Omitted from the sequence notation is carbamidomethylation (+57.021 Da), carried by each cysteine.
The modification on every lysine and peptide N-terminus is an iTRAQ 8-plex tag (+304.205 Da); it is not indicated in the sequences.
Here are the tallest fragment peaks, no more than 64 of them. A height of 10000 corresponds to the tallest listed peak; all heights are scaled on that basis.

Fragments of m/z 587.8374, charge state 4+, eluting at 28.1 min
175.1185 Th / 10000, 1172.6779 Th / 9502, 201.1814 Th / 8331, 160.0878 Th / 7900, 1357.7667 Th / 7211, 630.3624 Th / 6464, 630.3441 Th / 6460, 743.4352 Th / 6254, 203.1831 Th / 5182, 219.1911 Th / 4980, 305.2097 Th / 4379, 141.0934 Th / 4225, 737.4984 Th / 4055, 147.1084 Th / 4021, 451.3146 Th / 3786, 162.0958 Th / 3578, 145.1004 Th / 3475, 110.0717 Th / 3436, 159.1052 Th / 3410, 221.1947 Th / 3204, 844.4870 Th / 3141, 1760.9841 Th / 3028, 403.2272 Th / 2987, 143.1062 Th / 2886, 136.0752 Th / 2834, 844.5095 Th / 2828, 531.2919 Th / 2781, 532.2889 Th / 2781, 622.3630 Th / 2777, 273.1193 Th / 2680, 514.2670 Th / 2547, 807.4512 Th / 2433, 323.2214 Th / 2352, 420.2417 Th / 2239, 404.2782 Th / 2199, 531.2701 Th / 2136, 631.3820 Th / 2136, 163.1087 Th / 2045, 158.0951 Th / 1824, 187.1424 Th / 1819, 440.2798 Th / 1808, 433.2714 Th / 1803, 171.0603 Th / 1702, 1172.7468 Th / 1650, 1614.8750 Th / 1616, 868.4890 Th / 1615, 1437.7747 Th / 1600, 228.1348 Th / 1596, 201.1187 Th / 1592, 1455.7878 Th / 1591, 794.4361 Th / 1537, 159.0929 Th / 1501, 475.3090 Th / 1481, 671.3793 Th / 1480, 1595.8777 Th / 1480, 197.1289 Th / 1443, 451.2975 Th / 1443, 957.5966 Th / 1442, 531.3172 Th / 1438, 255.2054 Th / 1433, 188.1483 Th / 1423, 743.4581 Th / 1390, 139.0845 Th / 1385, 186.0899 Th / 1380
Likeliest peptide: KYGTNANFTLVQLDR, 99%
Modified residues: only the fixed ones
Precursor error: +4.1 ppm
Bonds covered: 11 of 14
Annotated peaks:
175.1185 Th / 10000 y1, 1172.6779 Th / 9502 b5, 201.1814 Th / 8331 unknown, 160.0878 Th / 7900 unknown, 1357.7667 Th / 7211 b7, 630.3624 Th / 6464 y5, 630.3441 Th / 6460 unknown, 743.4352 Th / 6254 y6, 203.1831 Th / 5182 unknown, 219.1911 Th / 4980 unknown, 305.2097 Th / 4379 whole tag, 141.0934 Th / 4225 unknown, 737.4984 Th / 4055 b1, 147.1084 Th / 4021 unknown, 451.3146 Th / 3786 unknown, 162.0958 Th / 3578 unknown, 145.1004 Th / 3475 unknown, 110.0717 Th / 3436 unknown, 159.1052 Th / 3410 unknown, 221.1947 Th / 3204 unknown, 844.4870 Th / 3141 y7, 1760.9841 Th / 3028 unknown, 403.2272 Th / 2987 y3, 143.1062 Th / 2886 unknown, 136.0752 Th / 2834 imm. Y, 844.5095 Th / 2828 unknown, 531.2919 Th / 2781 y4, 532.2889 Th / 2781 unknown, 622.3630 Th / 2777 b6^2, 273.1193 Th / 2680 y2-NH3, 514.2670 Th / 2547 y4-NH3, 807.4512 Th / 2433 unknown, 323.2214 Th / 2352 unknown, 420.2417 Th / 2239 unknown, 404.2782 Th / 2199 unknown, 531.2701 Th / 2136 unknown, 631.3820 Th / 2136 unknown, 163.1087 Th / 2045 unknown, 158.0951 Th / 1824 y1-NH3, 187.1424 Th / 1819 unknown, 440.2798 Th / 1808 unknown, 433.2714 Th / 1803 unknown, 171.0603 Th / 1702 unknown, 1172.7468 Th / 1650 unknown, 1614.8750 Th / 1616 unknown, 868.4890 Th / 1615 unknown, 1437.7747 Th / 1600 unknown, 228.1348 Th / 1596 unknown, 201.1187 Th / 1592 unknown, 1455.7878 Th / 1591 unknown, 794.4361 Th / 1537 b9-H2O^2, 159.0929 Th / 1501 unknown, 475.3090 Th / 1481 unknown, 671.3793 Th / 1480 unknown, 1595.8777 Th / 1480 unknown, 197.1289 Th / 1443 unknown, 451.2975 Th / 1443 unknown, 957.5966 Th / 1442 b3, 531.3172 Th / 1438 unknown, 255.2054 Th / 1433 unknown, 188.1483 Th / 1423 unknown, 743.4581 Th / 1390 unknown, 139.0845 Th / 1385 unknown, 186.0899 Th / 1380 unknown

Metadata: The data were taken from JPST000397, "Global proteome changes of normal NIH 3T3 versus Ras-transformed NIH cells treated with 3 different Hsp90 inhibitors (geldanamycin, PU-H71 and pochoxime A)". The sample under study is from Mus musculus. Sample conditions: material: cultured fibroblast cells; time: 24 h treatment; medium: DMEM with 10% fetal bovine serum; mixed in run: normal NIH-3T3 and Ras-transformed NIH-3T3 cells treated with vehicle (DMSO), geldanamycin, PU-H71 or pochoxime A. Digested with trypsin. Which instrument? TripleTOF 5600.